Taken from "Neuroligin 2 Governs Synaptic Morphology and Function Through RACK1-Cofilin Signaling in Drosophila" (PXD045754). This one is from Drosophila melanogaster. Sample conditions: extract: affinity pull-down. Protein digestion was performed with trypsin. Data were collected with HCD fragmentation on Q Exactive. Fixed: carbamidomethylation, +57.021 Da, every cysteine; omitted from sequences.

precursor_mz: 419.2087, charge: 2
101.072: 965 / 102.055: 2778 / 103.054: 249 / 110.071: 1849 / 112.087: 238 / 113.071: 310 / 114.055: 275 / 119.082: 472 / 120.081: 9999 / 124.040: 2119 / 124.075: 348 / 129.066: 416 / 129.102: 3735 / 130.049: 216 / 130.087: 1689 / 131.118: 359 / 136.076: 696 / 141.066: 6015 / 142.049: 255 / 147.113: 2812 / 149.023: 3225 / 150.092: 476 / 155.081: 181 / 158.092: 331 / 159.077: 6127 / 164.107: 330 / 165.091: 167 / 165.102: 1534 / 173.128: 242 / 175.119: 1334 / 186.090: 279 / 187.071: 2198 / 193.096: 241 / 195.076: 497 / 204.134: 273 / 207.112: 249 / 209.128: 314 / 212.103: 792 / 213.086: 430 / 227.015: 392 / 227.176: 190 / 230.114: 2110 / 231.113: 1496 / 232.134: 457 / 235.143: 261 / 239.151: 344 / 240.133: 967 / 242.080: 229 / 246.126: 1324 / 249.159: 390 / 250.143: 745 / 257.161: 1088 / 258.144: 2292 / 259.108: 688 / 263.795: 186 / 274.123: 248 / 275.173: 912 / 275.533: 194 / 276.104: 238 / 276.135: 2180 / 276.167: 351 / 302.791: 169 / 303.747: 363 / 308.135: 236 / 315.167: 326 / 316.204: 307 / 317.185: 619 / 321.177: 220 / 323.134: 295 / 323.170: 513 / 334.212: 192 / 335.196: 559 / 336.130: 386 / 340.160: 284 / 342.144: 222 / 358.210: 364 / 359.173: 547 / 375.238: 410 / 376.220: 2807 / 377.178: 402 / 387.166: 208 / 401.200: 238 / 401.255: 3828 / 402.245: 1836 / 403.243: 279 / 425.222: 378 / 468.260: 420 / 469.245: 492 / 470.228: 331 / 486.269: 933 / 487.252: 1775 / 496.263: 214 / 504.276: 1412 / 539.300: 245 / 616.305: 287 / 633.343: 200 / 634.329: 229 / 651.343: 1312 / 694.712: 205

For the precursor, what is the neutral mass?
836.403 Da, where the mass equals 2 times (m/z − 1.00728).

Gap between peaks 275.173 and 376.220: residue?
It works out to 101.047, which fits threonine (T) (residue mass 101.048).

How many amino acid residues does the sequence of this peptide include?
The peptide has 7 residues.

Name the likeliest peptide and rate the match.
GEFQTQK (prob. 0.95)

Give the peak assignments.
147.113 = y1, 275.173 = y2, 376.220 = y3, 504.276 = y4, 651.343 = y5, 187.071 = b2, 129.102 = y1-H2O, 130.087 = y1-NH3, 257.161 = y2-H2O, 258.144 = y2-NH3, 358.210 = y3-H2O, 486.269 = y4-H2O, 487.252 = y4-NH3, 633.343 = y5-H2O, 634.329 = y5-NH3, 159.077 = a2, 101.072 = immonium Q, 102.055 = immonium E, 120.081 = immonium F

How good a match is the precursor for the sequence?
Using the theoretical m/z of 419.2087, one obtains an error of 0.0 ppm.

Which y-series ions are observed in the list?
y1, y2, y3, y4 and y5.

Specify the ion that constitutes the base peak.
It is immonium F at m/z 120.081: the immonium ion of phenylalanine.

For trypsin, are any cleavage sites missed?
Zero missed sites.